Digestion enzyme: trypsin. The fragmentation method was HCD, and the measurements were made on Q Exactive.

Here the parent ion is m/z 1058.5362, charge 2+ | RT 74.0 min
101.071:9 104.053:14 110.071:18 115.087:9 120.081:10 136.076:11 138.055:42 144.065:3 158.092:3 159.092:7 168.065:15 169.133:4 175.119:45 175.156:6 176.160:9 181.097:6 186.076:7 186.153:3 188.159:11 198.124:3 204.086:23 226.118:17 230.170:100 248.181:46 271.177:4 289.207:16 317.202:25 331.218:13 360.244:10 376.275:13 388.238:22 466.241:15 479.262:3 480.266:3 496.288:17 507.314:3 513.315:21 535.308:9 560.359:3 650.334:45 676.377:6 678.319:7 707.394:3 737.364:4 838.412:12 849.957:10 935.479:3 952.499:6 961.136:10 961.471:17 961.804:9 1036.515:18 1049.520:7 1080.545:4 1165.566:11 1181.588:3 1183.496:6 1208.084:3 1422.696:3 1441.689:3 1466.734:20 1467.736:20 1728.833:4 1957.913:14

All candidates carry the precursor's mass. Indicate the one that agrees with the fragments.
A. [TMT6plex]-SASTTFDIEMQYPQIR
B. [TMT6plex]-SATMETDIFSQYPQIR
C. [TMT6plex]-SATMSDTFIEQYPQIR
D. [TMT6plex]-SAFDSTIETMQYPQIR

The answer is [TMT6plex]-SAFDSTIETMQYPQIR, option D. Matches among the b and y ions: 8 for A, 6 for B, 6 for C and 16 for D.

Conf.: almost certain, 99%
Peaks accounted for: {"whole tag": 230.17, "b4+": 650.33, "y1+": 175.12, "b1+": 317.20, "b2+": 388.24, "y4+": 513.32, "y12+ M+1": 1467.74, "y12+": 1466.73, "y8+": 1036.52, "internal PQ": 226.12, "y4-NH3+": 496.29, "a1+": 289.21, "imm M": 104.05, "b6+": 838.41, "imm Y": 136.08, "y9+": 1165.57, "imm F": 120.08, "a2+": 360.24, "b3+": 535.31, "imm Q": 101.07, "precursor-H2O++": 1049.52, "y5+": 676.38, "b5+": 737.36, "b8+": 1080.55, "y2-NH3+": 271.18, "y14+": 1728.83, "a3+": 507.31, "y1-NH3+": 158.09, "internal PQ-CO": 198.12, "b9+": 1181.59, "y7+": 935.48}